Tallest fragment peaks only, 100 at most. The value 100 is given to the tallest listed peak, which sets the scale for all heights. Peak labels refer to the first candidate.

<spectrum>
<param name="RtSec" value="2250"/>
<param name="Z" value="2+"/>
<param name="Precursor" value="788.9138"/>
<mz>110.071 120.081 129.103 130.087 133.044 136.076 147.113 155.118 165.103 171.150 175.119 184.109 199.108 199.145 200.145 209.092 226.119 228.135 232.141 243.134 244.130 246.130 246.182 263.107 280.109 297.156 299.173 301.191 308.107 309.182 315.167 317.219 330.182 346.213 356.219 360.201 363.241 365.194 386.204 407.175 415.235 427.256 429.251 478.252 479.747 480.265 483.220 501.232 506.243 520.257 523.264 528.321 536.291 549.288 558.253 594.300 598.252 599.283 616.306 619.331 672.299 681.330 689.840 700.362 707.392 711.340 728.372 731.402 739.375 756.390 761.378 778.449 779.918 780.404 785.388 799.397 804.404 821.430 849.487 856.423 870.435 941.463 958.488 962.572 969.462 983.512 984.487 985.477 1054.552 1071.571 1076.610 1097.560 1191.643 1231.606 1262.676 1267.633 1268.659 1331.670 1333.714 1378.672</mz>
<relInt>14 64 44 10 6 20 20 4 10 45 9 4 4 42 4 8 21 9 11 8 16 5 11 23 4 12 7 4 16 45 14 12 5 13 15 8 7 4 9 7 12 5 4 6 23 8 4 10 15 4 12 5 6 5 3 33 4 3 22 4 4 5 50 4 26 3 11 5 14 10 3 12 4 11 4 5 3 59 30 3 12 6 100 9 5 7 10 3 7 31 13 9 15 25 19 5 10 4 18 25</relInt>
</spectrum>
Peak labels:
175.119: y(1)
232.141: y(2)
360.201: y(3)
523.264: y(4)
594.300: y(5)
707.392: y(6)
821.430: y(7)
958.488: y(8)
479.747: y(8) 2+
1071.571: y(9)
536.291: y(9) 2+
1231.606: y(10)
616.306: y(10) 2+
1378.672: y(11)
689.840: y(11) 2+
739.375: y(12) 2+
199.145: b(2)
346.213: b(3)
506.243: b(4)
619.331: b(5)
756.390: b(6)
870.435: b(7)
983.512: b(8)
1054.552: b(9)
804.404: y(7)-NH3
941.463: y(8)-NH3
681.330: y(11)-NH3 2+
171.150: a(2)
478.252: a(4)
780.404: precursor-NH3 2+
228.135: NI internal
299.173: NIA internal
308.107: FC[+57.0215] internal
365.194: IHN internal
407.175: VFC[+57.0215] internal
520.257: VFC[+57.0215]I internal
558.253: FC[+57.0215]IH internal
110.071: Imm-H
120.081: Imm-F
133.044: Imm-C(cam)
136.076: Imm-Y
Rank 1: VVFC[+57.0215]IHNIAYQGR (99%)
Chemical formula: C71H109N21O18S
Precursor mass error: +9.5 ppm
Explained intensity: 58%
Bonds covered: 12 of 12
Order taken from the database: none

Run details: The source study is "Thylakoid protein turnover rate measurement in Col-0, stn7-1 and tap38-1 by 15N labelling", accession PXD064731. Sample origin: Arabidopsis thaliana. The study asks how state transitions affect thylakoid protein turnover in Arabidopsis. In vivo 15N labelling was used to measure turnover rates in wild type Col-0 and in stn7-1 and tap38-1 knockout mutants, which are locked in State I and State II respectively. Only two wild-type runs, at labelling time points T0 and T1, are present here. Sample conditions: strain: Col-0; genotype: wild type; treatment: 15N metabolic labelling. Enzyme used for proteolysis: trypsin. The measurements used Orbitrap Exploris 240 as the mass spectrometer and HCD for fragmentation.